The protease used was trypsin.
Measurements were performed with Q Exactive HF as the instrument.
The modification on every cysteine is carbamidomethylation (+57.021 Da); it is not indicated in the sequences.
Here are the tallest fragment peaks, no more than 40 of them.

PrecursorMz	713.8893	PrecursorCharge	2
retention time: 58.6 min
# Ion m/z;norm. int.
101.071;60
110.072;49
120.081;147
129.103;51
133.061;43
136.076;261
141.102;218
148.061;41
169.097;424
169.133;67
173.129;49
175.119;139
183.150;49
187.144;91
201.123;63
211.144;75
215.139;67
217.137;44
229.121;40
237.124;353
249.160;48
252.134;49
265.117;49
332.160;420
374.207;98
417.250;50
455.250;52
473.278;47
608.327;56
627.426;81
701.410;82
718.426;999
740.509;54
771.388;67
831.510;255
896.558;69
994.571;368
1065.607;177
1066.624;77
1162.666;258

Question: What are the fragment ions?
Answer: y1 at 175.119 | y6 at 718.426 | y7 at 831.510 | y8 at 994.571 | y9 at 1065.607 | y10 at 1162.666 | b2 at 265.117 | y6-NH3 at 701.410 | a2 at 237.124 | internal PA-CO at 141.102 | internal PA at 169.097 | internal LP-CO at 183.150 | internal LP at 211.144 | internal YPA at 332.160 | internal YLP at 374.207 | internal PLYV at 473.278 | immonium Y at 136.076

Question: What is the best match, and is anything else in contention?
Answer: TYPAYLPLYVAR
ID confidence: 0.99

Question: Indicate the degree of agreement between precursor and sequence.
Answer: Error in ppm: -1.1 (calculated m/z 713.8901).

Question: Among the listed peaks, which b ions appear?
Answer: b2.